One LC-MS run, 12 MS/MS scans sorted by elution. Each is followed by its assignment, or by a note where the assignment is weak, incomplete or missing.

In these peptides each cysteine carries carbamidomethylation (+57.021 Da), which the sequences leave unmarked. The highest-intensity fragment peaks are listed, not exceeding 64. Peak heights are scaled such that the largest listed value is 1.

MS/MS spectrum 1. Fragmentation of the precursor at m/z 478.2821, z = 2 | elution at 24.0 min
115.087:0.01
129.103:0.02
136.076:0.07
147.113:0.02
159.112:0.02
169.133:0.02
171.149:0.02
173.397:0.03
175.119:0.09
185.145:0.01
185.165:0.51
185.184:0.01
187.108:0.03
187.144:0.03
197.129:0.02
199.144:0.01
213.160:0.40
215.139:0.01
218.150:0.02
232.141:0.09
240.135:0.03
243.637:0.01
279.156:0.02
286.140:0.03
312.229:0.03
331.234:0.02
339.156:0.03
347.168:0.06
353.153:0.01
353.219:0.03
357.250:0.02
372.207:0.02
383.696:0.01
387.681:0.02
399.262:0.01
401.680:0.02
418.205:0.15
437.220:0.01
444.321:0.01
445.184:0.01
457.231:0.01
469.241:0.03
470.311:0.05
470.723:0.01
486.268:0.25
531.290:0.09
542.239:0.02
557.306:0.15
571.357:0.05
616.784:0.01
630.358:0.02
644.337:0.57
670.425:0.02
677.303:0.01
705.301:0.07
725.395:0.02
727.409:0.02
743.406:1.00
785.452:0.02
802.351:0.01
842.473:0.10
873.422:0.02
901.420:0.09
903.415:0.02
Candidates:
- LVVSAPVDR (confidence 99%)
Modifications: none
Theoretical neutral mass: 954.5498 Da
Mass error: -0.2 ppm
Backbone bonds with an ion: 6 of 8
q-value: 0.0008
Source protein: Valine--tRNA ligase (valS, A0A0D8FVX9)
Fragment ions:
159.112  internal-VS-CO
169.133  internal-PV-CO
171.149  internal-VV-CO
175.119  y1+
185.165  a2+
187.108  internal-VS
197.129  internal-PV
199.144  internal-VV
213.160  b2+
243.637  y4++
279.156  y5++
312.229  b3+
372.207  y7++
399.262  b4+
469.241  y4-NH3+
486.268  y4+
557.306  y5+
644.337  y6+
725.395  y7-H2O+
743.406  y7+
842.473  y8+

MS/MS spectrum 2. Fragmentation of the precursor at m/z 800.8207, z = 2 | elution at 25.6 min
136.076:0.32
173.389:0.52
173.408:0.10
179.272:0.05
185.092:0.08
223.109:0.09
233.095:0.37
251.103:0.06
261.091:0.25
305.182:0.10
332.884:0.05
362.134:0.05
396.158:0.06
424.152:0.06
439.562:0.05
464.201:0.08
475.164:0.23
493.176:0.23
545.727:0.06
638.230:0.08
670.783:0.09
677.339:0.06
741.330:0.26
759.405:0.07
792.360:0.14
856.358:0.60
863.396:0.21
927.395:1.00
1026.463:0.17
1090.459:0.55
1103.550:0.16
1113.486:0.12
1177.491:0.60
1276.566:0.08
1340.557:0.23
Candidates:
- EMYSYADGMTM(ox)SAK (confidence 55%)
- EMYSYADGM(ox)TMSAK (confidence 45%)
Source protein: Tyrosine phenol-lyase (tpl, A0A0D8FQH8)
Fragment ions for the first candidate:
136.076  Imm-Y
223.109  internal-YS-CO
233.095  a2+
251.103  internal-YS
261.091  b2+
305.182  y3+
396.158  a3+
424.152  b3+
464.201  y9++
493.176  b4-H2O+
670.783  y12++
741.330  y7+
792.360  y8-CH4SO+
856.358  y8+
863.396  y9-CH4SO+
927.395  y9+
1026.463  y10-CH4SO+
1090.459  y10+
1113.486  y11-CH4SO+
1177.491  y11+
1340.557  y12+

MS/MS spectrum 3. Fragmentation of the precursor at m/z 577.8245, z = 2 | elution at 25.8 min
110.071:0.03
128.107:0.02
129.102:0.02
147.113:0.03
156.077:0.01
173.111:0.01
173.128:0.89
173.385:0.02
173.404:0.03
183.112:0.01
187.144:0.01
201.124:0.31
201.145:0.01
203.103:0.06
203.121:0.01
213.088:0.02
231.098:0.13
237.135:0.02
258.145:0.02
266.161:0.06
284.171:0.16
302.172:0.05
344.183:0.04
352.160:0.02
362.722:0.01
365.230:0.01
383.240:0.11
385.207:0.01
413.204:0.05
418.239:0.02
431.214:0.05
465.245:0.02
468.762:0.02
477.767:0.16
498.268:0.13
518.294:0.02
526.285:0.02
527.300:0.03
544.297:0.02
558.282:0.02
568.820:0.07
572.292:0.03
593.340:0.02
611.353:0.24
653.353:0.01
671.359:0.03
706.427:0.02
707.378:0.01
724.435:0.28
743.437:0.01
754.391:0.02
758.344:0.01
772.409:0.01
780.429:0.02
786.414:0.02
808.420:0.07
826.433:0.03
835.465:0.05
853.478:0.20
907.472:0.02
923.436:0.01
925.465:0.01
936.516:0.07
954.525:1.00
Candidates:
- TVTEILDVHK (confidence 99%)
Modifications: none
Theoretical neutral mass: 1153.6343 Da
Mass error: +0.1 ppm
Backbone bonds with an ion: 9 of 9
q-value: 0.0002
Source protein: ATPase family associated with various cellular activities (AAA) (FEAC_03280, A0A0D8FXS8)
Fragment ions:
110.071  Imm-H
129.102  y1-H2O+
147.113  y1+
173.128  a2+
183.112  b2-H2O+
201.124  b2+
203.103  internal-TE-CO
213.088  internal-TE-H2O
231.098  internal-TE
237.135  internal-VH
266.161  y2-H2O+
284.171  y2+
302.172  b3+
344.183  internal-TEI
352.160  internal-DVH
362.722  y6++
365.230  y3-H2O+
383.240  y3+
413.204  b4-H2O+
418.239  y7-H2O++
431.214  b4+
465.245  internal-LDVH
468.762  y8-H2O++
477.767  y8++
498.268  y4+
518.294  y9-H2O++
526.285  b5-H2O+
527.300  y9++
544.297  b5+
568.820  p-H2O++
593.340  y5-H2O+
611.353  y5+
706.427  y6-H2O+
724.435  y6+
754.391  b7-H2O+
772.409  b7+
835.465  y7-H2O+
853.478  y7+
936.516  y8-H2O+
954.525  y8+

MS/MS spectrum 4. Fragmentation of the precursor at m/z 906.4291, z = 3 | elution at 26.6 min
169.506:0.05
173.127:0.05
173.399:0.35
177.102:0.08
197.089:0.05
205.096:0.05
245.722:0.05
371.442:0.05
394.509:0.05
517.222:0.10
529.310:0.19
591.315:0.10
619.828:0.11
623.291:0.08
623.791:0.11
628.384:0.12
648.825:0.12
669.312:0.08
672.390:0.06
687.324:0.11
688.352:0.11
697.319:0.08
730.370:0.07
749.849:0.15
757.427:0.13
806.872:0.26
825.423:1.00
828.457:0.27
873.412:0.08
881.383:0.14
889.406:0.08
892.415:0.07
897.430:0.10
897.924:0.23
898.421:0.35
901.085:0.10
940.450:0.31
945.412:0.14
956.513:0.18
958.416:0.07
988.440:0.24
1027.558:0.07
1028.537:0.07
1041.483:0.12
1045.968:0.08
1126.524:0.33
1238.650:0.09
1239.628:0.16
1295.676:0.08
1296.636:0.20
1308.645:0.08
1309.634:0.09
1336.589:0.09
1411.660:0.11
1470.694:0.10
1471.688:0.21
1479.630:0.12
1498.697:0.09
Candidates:
- GKGCHFAAEVYDSGPNAQAEVGPVTR (confidence 90%)
Modifications: only the fixed ones
Theoretical neutral mass: 2716.2664 Da
Mass error: -0.3 ppm
Backbone bonds with an ion: 9 of 25
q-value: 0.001
Source protein: Leucine-binding protein domain-containing protein (FEAC_21700, A0A0D8FSZ8)
Fragment ions:
529.310  y5+
619.828  y12++
628.384  y6+
757.427  y7+
828.457  y8+
881.383  b17++
945.412  b18++
956.513  y9+
958.416  b9+
1027.558  y10+
1238.650  y12+
1295.676  y13+
1479.630  b14+

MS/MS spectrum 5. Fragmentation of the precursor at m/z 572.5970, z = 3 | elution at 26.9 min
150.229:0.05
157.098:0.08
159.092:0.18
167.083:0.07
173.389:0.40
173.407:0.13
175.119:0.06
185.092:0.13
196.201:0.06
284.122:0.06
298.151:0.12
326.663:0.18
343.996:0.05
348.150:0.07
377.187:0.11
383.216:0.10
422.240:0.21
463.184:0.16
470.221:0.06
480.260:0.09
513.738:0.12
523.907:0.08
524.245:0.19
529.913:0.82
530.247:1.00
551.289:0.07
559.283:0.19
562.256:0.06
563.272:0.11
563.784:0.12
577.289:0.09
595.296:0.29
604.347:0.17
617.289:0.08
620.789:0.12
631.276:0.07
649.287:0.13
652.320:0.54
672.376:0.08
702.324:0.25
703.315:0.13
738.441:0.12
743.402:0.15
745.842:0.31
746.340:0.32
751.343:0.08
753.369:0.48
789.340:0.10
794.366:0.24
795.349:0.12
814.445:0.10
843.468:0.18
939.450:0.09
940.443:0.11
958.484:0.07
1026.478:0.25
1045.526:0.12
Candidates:
- GAPSYDVSWTGPDHAR (confidence 99%)
Modifications: none
Theoretical neutral mass: 1714.7699 Da
Mass error: -0.5 ppm
Backbone bonds with an ion: 12 of 15
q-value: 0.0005
Source protein: Ribonuclease 3 (rnc, A0A0D8FVP9)
Fragment ions:
159.092  Imm-W
175.119  y1+
298.151  y5++
326.663  y6++
377.187  y7++
383.216  y3+
463.184  internal-PSYD
470.221  y8++
513.738  y9++
529.913  y14+++
530.247  y14+++ 13C
562.256  internal-PSYDV
563.272  y10++
577.289  y5-H2O+
595.296  y5+
620.789  y11++
649.287  internal-PSYDVS
652.320  y6+
702.324  y12++
745.842  y13++
746.340  y13++ 13C
753.369  y7+
794.366  y14++
939.450  y8+
1026.478  y9+

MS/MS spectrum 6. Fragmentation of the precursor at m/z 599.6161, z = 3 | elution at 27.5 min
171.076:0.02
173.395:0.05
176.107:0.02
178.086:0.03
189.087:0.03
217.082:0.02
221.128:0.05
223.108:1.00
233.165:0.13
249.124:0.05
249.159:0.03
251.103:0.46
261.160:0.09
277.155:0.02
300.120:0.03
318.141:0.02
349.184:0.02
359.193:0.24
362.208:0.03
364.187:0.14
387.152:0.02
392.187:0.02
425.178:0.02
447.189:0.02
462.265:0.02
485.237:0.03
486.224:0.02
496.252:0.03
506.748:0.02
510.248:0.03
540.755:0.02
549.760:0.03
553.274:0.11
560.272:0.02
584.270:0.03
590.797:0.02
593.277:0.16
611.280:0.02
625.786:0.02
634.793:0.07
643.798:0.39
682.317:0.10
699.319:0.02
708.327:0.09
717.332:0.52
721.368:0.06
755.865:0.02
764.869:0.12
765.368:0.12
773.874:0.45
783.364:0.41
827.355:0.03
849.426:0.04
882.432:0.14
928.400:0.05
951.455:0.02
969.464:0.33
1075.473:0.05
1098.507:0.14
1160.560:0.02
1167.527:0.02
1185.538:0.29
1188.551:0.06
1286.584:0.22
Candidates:
- SYLFTSESVTEGHPDK (confidence 99%)
Modifications: none
Theoretical neutral mass: 1795.8265 Da
Mass error: +0.0 ppm
Backbone bonds with an ion: 12 of 15
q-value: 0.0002
Source protein: S-adenosylmethionine synthase (metK, A0A0D8FST6)
Fragment ions:
171.076  internal-TS-H2O
189.087  internal-TS
217.082  internal-SE
221.128  internal-FT-CO
223.108  a2+
233.165  internal-LF-CO
249.124  internal-FT
249.159  internal-YL-CO
251.103  b2+
261.160  internal-LF
277.155  internal-YL
359.193  y3+
362.208  internal-LFT
364.187  b3+
392.187  y7++
425.178  internal-TEGH
485.237  y9++
496.252  y4+
540.755  y10-H2O++
549.760  y10++
553.274  y5+
584.270  y11-H2O++
593.277  y11++
634.793  y12-H2O++
643.798  y12++
682.317  y6+
708.327  y13-H2O++
717.332  y13++
764.869  y14-H2O++
765.368  y14-H2O++ 13C
773.874  y14++
783.364  y7+
882.432  y8+
951.455  y9-H2O+
969.464  y9+
1098.507  y10+
1167.527  y11-H2O+
1185.538  y11+
1286.584  y12+

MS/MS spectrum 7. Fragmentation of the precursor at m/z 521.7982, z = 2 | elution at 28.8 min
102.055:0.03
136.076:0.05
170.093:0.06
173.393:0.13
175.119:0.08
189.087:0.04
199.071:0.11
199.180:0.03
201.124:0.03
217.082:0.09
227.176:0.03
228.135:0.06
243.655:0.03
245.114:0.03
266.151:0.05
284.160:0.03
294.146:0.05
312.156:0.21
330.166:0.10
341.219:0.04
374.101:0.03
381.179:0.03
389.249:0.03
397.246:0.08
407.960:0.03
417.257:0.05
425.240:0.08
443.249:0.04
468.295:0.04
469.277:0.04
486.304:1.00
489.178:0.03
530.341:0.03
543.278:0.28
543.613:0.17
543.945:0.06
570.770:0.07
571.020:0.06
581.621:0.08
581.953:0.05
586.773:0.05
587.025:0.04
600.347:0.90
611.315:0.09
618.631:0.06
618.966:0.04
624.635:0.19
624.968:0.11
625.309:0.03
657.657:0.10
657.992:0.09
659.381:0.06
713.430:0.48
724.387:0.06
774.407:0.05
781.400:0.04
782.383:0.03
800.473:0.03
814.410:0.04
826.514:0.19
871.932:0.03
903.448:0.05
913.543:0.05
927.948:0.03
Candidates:
- ESLLNPTIR (confidence 99%)
Modifications: none
Theoretical neutral mass: 1041.5819 Da
Mass error: -0.0 ppm
Backbone bonds with an ion: 7 of 8
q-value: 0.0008
Source protein: HTH tetR-type domain-containing protein (FEAC_06710, A0A0D8FYN1)
Fragment ions:
102.055  a1+
175.119  y1+
189.087  a2+
199.071  b2-H2O+
199.180  internal-LL-CO
201.124  internal-SL
217.082  b2+
227.176  internal-LL
228.135  internal-LN
243.655  y4++
312.156  b3-H2O+
330.166  b3+
341.219  internal-LLN
389.249  y3+
425.240  b4-H2O+
443.249  b4+
468.295  y4-H2O+
469.277  y4-NH3+
486.304  y4+
600.347  y5+
713.430  y6+
826.514  y7+
913.543  y8+

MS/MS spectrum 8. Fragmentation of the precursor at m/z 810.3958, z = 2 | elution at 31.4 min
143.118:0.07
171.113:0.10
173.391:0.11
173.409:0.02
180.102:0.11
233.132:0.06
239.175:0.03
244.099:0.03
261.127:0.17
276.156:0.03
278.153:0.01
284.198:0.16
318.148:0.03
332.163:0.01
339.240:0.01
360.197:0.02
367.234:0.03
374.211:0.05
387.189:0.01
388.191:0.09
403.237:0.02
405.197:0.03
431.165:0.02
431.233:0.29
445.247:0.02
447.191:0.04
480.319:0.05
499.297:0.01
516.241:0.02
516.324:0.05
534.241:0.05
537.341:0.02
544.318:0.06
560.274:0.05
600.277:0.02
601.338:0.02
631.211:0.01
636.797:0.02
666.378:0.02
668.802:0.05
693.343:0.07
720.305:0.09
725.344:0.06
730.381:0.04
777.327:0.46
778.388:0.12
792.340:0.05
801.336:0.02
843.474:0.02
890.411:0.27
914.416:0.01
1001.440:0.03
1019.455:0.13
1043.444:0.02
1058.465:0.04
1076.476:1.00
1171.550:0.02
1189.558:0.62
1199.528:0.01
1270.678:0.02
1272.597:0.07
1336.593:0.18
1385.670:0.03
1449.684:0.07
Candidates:
- AVLM(ox)IGEIGGEEEEK (confidence 99%)
Modifications: oxidation on M4
Theoretical neutral mass: 1618.7760 Da
Mass error: +0.6 ppm
Backbone bonds with an ion: 11 of 14
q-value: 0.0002
Source protein: Succinate--CoA ligase [ADP-forming] subunit alpha (sucD, A0A0D8FSZ0)
Fragment ions:
143.118  a2+
171.113  b2+
233.132  internal-LM(ox)-CO
261.127  internal-LM(ox)
276.156  y2+
284.198  b3+
318.148  internal-M(ox)IG
360.197  internal-VLM(ox)
367.234  b4-CH4SO+
374.211  internal-LM(ox)I
387.189  y3-H2O+
403.237  a4+
405.197  y3+
431.233  b4+
447.191  internal-M(ox)IGE
480.319  b5-CH4SO+
516.324  a5+
534.241  y4+
537.341  b6-CH4SO+
544.318  b5+
601.338  b6+
666.378  b7-CH4SO+
668.802  y12++
693.343  y13-CH4SO++
720.305  y6+
725.344  y13++
730.381  b7+
777.327  y7+
890.411  y8+
1001.440  y9-H2O+
1019.455  y9+
1058.465  y10-H2O+
1076.476  y10+
1171.550  y11-H2O+
1189.558  y11+
1272.597  y12-CH4SO+
1336.593  y12+
1449.684  y13+

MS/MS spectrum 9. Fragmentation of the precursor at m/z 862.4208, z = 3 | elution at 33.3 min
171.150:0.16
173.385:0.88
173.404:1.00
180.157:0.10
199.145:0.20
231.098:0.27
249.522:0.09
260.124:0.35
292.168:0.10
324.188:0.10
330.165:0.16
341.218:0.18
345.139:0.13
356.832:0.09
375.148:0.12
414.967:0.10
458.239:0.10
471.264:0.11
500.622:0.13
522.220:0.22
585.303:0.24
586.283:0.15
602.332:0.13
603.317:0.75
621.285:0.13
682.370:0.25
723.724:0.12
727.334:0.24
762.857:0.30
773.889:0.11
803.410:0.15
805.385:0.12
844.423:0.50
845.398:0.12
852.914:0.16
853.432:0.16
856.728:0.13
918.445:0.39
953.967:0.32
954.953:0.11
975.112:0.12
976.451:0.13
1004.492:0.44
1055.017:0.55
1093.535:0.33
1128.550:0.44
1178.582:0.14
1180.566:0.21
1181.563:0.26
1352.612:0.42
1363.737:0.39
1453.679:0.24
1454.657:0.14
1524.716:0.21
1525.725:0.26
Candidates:
- TEVFTTADDNQPSVEIHVLQGER (confidence 90%)
Modifications: none
Theoretical neutral mass: 2584.2405 Da
Mass error: +0.0 ppm
Backbone bonds with an ion: 8 of 22
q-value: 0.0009
Source protein: Chaperone protein DnaK (dnaK, A0A0D8FY77)
Fragment ions:
231.098  b2+
330.165  b3+
341.218  internal-VLQ
585.303  y5-NH3+
602.332  y5+
682.370  y12++
918.445  y16++
953.967  y17++
1004.492  y18++
1055.017  y19++
1128.550  y20++
1363.737  y12+

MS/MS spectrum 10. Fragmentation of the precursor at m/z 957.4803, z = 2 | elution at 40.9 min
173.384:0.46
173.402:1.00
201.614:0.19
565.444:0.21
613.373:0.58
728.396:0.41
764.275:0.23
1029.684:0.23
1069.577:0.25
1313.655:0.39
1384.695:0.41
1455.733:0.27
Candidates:
- VIDMAADELDIDPVEIR (confidence 90%)
Modifications: none
Theoretical neutral mass: 1912.9452 Da
Mass error: +0.4 ppm
Backbone bonds with an ion: 6 of 16
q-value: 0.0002
Source protein: Carbon monoxide dehydrogenase large chain (cutL4, A0A0D8FQ56)
Fragment ions:
613.373  y5+
728.396  y6+
1069.577  y9+
1313.655  y11+
1384.695  y12+
1455.733  y13+

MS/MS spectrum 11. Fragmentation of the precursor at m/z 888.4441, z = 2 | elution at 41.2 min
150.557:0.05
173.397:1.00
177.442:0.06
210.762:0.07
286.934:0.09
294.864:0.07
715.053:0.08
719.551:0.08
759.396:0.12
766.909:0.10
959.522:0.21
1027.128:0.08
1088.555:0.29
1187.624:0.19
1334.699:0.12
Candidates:
- GGEPTFVESLDALEVGR (confidence 90%)
Modifications: none
Theoretical neutral mass: 1774.8737 Da
Mass error: -0.1 ppm
Backbone bonds with an ion: 6 of 16
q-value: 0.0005
Source protein: Acetyl-S-ACP:malonate ACP transferase (madA, A0A0D8FTA8)
Fragment ions:
759.396  y7+
766.909  y14++
959.522  y9+
1088.555  y10+
1187.624  y11+
1334.699  y12+

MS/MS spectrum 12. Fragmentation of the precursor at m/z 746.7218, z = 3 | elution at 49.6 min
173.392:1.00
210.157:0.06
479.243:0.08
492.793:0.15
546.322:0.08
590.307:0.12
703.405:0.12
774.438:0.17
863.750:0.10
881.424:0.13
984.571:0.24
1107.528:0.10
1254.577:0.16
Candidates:
- VAIYM(ox)GMVPEFPIALLACAR (confidence 45%)
- VAIYMGM(ox)VPEFPIALLACAR (confidence 45%)
Source protein: Acetate--CoA ligase (acsA2, A0A0D8FRT3)
Fragment ions for the first candidate:
492.793  y9++
590.307  y5+
703.405  y6+
774.438  y7+
881.424  b8+
984.571  y9+
1107.528  b10+
1254.577  b11+

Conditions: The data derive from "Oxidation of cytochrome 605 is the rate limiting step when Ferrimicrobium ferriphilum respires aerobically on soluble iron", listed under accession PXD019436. Sampled organism(s): Ferrimicrobium acidiphilum DSM 19497. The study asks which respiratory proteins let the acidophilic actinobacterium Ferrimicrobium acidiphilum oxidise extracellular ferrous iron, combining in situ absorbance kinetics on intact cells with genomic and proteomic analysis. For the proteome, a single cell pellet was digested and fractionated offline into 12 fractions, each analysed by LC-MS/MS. Recorded for this sample: run type: fraction series; strain: DSM 19497; material: cells; fraction: basic reverse phase fraction 07. Proteins were cut into peptides with trypsin. Fragment spectra were generated by HCD and measured on Orbitrap Fusion.